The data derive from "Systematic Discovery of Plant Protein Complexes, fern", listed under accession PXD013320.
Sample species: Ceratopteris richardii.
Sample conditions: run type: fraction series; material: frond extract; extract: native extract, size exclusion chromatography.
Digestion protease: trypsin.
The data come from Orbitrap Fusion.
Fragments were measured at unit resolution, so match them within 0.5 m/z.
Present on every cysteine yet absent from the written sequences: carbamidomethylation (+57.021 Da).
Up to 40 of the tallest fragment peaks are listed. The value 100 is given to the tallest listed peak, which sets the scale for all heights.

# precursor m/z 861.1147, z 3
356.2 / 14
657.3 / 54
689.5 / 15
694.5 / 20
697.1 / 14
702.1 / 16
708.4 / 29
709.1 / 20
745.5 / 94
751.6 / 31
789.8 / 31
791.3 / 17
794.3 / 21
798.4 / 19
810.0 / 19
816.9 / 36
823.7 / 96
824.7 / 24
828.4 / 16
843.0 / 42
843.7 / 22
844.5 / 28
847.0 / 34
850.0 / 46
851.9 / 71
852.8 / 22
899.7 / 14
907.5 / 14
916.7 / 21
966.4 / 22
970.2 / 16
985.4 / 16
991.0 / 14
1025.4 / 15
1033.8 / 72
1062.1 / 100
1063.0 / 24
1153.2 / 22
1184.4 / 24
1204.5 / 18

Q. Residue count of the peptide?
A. 23 residues long.

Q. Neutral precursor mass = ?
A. 2580.322 Da = 3 × (m/z − 1.00728).

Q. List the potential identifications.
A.
- ITDEGPHESLVYIETADRPGLLR (0.99)

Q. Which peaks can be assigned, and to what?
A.
- 356.2: y6^2
- 657.3: y17^3
- 689.5: y18^3
- 751.6: y20^3 or y13^2
- 789.8: y21^3
- 823.7: y22^3
- 843.0: b15^2
- 851.9: y15^2
- 907.5: y16-H2O^2
- 916.7: y16^2
- 966.4: b9
- 985.4: y17^2
- 1033.8: y18^2
- 1062.1: y19^2
- 1184.4: y21^2
- 1204.5: b22^2

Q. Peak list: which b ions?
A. b9, b15 and b22.

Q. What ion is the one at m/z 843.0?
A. That's b15^2 at m/z 843.0, in other words the first 15 residues (ITDEGPHESLVYIET), charge 2+.